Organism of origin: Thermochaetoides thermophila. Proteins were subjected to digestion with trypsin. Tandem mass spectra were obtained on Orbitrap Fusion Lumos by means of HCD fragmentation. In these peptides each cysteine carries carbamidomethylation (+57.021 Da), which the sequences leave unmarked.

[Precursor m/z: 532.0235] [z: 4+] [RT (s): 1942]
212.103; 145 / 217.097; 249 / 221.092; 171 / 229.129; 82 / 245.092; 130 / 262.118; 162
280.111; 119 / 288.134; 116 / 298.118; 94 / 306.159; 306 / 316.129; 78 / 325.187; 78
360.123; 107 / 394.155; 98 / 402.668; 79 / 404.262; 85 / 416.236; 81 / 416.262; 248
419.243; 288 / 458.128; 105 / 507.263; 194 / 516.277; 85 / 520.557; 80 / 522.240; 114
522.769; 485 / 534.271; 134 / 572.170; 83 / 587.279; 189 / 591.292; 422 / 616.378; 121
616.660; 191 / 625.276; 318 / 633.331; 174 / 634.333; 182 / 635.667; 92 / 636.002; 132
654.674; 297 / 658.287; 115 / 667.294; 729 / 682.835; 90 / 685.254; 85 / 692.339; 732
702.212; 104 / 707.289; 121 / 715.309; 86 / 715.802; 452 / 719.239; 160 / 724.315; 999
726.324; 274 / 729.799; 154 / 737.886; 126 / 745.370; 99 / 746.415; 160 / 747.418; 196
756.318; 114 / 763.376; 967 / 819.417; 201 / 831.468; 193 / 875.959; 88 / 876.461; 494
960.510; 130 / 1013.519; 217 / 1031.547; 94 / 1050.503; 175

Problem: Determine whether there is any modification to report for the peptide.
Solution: No modifications to list.

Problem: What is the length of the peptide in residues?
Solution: 18 residues long.

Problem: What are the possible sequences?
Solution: YGGPLYKEWAESQNNKIK (99%)

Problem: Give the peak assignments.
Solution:
  221.092 b2
  416.236 y7²⁺
  516.277 y9²⁺
  616.378 y5
  616.660 y15³⁺
  635.667 y16³⁺
  636.002 y16³⁺ iso1
  654.674 y17³⁺
  737.886 y12²⁺
  819.417 y13²⁺
  831.468 y7
  875.959 y14²⁺
  960.510 y8
  1031.547 y9
Another precursor seems to contribute: FNCCHLATGDMLR/3 at m/z 532.24, with b2 262.118, y3 419.243, y4 534.271, y5 591.292, y6 692.339, b5 719.239, y7 763.376, y8 876.461, y9 1013.519